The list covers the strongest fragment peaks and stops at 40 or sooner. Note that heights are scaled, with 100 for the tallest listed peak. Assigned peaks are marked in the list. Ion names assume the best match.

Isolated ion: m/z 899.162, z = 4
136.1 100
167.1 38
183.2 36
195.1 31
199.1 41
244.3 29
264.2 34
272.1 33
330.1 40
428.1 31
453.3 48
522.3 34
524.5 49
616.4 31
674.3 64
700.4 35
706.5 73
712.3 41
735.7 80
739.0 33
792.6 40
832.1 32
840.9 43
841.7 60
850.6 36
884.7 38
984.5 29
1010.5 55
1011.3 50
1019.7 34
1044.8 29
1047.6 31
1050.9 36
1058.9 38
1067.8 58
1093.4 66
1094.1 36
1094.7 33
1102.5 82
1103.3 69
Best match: no peptide assigned

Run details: Source species: Mus musculus. MS/MS acquired on Orbitrap Fusion Lumos. Expect fragment mass errors of up to 0.5 m/z.